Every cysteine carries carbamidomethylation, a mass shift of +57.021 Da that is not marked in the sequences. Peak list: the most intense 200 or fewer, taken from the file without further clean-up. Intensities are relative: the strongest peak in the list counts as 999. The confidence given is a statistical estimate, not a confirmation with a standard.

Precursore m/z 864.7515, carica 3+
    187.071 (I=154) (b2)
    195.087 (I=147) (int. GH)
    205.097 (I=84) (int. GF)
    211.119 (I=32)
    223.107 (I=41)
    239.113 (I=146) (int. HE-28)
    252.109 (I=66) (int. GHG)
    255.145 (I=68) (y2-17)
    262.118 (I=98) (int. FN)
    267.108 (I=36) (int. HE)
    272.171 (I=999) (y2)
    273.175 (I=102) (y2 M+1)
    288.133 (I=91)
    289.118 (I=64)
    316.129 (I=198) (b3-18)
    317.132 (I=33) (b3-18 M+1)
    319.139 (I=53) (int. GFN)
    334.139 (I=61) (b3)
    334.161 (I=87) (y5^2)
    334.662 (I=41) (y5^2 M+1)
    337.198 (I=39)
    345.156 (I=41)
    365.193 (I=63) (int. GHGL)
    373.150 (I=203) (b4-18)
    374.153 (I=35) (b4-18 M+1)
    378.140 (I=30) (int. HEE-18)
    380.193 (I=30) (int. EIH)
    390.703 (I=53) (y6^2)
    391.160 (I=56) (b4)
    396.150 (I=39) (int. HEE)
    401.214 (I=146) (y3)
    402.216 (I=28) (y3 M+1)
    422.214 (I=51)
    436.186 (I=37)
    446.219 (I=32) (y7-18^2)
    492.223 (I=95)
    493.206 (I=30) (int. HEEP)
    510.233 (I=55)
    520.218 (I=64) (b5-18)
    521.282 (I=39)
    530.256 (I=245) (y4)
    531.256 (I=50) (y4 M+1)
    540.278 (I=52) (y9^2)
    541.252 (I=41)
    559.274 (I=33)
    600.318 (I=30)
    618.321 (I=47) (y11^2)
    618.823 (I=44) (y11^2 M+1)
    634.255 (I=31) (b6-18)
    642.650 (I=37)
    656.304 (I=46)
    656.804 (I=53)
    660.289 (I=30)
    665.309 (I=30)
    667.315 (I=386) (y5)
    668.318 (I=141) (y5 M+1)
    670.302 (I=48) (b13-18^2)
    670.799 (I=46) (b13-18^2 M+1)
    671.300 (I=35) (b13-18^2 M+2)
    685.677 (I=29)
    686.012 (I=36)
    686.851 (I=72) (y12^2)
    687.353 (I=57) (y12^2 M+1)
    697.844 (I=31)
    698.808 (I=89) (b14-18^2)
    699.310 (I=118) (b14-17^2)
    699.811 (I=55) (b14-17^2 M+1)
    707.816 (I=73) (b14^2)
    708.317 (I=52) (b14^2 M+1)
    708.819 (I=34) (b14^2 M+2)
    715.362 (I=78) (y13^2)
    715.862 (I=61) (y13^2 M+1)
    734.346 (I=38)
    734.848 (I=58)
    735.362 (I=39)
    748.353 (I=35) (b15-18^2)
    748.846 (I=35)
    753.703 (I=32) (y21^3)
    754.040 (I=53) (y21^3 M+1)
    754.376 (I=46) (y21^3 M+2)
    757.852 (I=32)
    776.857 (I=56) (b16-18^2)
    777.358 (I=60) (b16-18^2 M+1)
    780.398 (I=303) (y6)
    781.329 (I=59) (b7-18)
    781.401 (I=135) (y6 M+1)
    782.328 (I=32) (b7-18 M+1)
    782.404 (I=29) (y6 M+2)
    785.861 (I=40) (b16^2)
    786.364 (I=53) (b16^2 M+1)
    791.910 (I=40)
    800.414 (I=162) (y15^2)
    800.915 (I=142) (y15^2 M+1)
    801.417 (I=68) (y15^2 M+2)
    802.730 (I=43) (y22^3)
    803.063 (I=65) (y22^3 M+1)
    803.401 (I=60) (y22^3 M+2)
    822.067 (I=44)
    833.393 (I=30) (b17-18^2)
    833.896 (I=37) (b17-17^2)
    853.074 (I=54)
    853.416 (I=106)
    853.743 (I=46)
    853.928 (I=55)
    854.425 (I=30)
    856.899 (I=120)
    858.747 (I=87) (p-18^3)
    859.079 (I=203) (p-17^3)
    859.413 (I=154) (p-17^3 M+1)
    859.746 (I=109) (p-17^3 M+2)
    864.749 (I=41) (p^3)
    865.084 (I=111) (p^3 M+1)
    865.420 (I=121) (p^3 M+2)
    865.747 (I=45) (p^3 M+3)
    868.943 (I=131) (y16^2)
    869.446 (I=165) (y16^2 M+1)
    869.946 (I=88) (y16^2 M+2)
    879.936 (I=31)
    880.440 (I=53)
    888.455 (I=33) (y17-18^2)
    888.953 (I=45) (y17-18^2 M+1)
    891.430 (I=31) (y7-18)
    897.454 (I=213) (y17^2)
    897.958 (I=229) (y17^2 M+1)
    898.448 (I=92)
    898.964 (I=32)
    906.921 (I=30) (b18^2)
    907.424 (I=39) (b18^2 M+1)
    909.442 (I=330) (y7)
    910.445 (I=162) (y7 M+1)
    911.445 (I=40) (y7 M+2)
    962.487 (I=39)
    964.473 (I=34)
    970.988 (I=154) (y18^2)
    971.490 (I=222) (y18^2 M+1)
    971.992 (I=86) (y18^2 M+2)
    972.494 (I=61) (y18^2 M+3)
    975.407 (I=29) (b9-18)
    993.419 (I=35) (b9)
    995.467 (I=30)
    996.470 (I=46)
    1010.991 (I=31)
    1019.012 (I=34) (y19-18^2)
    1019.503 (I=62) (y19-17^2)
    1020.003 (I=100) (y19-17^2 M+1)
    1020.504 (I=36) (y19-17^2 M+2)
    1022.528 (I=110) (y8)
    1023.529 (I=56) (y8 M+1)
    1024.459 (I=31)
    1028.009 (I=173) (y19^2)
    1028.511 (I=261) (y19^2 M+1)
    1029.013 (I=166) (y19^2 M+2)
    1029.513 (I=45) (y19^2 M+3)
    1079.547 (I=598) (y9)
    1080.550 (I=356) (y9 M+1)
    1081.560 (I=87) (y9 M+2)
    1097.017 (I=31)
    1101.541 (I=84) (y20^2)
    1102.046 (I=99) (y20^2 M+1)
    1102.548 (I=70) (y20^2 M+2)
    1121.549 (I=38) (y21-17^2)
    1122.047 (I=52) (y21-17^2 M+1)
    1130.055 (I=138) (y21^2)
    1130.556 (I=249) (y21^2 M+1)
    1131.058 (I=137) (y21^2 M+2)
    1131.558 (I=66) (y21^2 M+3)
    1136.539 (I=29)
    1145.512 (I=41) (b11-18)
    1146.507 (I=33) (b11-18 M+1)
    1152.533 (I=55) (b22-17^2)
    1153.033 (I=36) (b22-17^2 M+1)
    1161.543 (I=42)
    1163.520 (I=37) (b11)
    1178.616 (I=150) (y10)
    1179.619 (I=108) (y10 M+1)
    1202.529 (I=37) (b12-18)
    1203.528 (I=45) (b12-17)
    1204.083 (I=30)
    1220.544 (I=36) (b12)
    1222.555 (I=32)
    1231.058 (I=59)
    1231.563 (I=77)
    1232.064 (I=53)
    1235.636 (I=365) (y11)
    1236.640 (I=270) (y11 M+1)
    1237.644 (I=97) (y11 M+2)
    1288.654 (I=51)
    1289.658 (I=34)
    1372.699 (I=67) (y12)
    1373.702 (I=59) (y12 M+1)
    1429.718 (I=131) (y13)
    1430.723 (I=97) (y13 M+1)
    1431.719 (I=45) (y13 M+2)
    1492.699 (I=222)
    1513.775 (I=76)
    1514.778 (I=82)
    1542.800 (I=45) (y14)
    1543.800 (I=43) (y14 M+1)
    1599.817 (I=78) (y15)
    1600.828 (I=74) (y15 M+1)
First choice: EGFGFNFGHGLGHGVGIEIHEEPR
P(correct): 99%
Calculated mass: 2591.2306 Da | Precursor error: +0.8 ppm | Intensity explained: 83% | Bond coverage: 21 of 23 | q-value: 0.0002 | Protein: Peptidase M24 (Cthe_0848, A3DDQ4) | Location: 281-304 | Organism: Acetivibrio thermocellus

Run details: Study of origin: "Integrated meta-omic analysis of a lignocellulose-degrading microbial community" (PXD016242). Sample conditions: organism: SEM1b microbial consortium (Ruminiclostridium thermocellum, Coprothermobacter proteolyticus, Methanothermobacter thermautotrophicus and others); material: cells from culture; medium: spruce cellulose medium; time: 18 h. The enzyme used for digestion was trypsin. The mass spectrometer used was Q Exactive, with HCD as the fragmentation method.